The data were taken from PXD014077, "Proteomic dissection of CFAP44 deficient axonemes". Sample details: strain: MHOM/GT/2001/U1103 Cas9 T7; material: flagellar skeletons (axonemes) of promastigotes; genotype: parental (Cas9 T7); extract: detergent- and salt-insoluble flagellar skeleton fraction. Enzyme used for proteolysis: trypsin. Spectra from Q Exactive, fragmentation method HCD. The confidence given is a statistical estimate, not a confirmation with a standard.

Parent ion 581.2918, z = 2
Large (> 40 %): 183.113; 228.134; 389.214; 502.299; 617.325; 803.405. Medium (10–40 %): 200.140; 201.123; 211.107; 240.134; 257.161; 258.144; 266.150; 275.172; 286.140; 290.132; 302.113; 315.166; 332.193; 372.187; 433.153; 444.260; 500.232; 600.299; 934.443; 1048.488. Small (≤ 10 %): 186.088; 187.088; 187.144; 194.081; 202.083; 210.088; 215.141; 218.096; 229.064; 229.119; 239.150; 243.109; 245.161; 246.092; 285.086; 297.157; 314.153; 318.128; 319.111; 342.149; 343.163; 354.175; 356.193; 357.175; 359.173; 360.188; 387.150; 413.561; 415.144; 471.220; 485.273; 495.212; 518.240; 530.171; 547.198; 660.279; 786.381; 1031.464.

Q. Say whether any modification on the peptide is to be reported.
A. No, nothing to report.

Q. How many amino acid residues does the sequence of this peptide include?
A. It contains 10 residues.

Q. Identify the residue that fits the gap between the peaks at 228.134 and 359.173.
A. Gap 131.039: methionine (M), residue mass 131.040.

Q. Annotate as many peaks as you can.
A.
- y2, 275.172
- y3, 332.193
- y4, 389.214
- y5, 502.299
- y6, 617.325
- y7, 803.405
- y8, 934.443
- y9, 1048.488
- b2, 228.134
- b3, 359.173
- b5, 660.279
- y2-18, 257.161
- y2-17, 258.144
- y3-17, 315.166
- y4-17, 372.187
- y5-17, 485.273
- y6-17, 600.299
- y7-17, 786.381
- y9-17, 1031.464
- b2-17, 211.107
- b3-17, 342.149
- a2, 200.140
- GQ internal, 186.088
- DI-28 internal, 201.123
- NM-28 internal, 218.096
- DI internal, 229.119
- GGQ internal, 243.109
- NM internal, 246.092
- DIG internal, 286.140
- MW-28 internal, 290.132
- WD internal, 302.113
- MW internal, 318.128
- DIGG internal, 343.163
- IGGQ internal, 356.193
- MWD internal, 433.153
- NMWD internal, 547.198

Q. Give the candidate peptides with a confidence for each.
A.
1. LNMWDIGGQK, almost certain, 99%

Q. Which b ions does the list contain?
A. b2, b3 and b5.

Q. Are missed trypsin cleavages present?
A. The peptide contains none.

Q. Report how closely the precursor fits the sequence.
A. Since the calculated m/z is 581.2897, the error works out to +3.6 ppm.

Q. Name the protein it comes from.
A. ADP-ribosylation factor-like protein 3 (LMXM_08_29_0880, E9ALY6), residues 62 to 71.